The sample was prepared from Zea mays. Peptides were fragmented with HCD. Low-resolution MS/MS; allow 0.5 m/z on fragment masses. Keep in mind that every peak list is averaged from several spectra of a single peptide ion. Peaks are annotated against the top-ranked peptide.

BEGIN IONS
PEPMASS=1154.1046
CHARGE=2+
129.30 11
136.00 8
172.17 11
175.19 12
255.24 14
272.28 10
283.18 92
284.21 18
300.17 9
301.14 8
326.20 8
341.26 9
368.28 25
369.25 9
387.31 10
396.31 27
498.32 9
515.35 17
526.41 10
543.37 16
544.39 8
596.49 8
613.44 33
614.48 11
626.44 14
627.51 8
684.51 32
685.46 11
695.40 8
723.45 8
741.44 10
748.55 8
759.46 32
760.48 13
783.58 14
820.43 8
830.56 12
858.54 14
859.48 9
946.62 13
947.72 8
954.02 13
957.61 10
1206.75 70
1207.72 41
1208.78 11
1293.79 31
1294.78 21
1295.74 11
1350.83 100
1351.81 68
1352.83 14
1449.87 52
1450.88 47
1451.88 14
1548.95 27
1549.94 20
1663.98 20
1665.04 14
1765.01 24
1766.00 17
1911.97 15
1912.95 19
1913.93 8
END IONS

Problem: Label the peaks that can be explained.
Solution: y1 +R 175.19, y3 +VL 387.31, y5 +PE 613.44, y6 +A 684.51, y7 +V 783.58, y8 +Y 946.62, y10 +PY 1206.75, y11 +S 1293.79, y12 +G 1350.83, y13 +V 1449.87, y14 +V 1548.95, y15 +D 1663.98, y16 +T 1765.01, y17 +F 1911.97, b3 +PGQ 283.18, b4 +I 396.31, b5 +F 543.37, b7 +TD 759.46, b8 +V 858.54, b9 +V 957.61, y4-H2O 498.32, y5-NH3 596.49, b5-NH3 526.41, b6-H2O 626.44, b7-H2O 741.44, a3 255.24, a4 368.28, a5 515.35, a8 830.56, imm(Y) 136.00, y5+i 614.48, y6+i 685.46, b7+i 760.48, b8+i 859.48, y8+i 947.72, y10+i 1207.72, y11+i 1294.78, y12+i 1351.81, y13+i 1450.88, y14+i 1549.94, y15+i 1665.04, y16+i 1766.00, y17+i 1912.95

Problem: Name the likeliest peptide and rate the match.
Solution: PGQIFTDVVGSPYYVAPEVLR [almost certain, 99%]

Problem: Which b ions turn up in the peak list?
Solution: b3, b4, b5, b7, b8 and b9.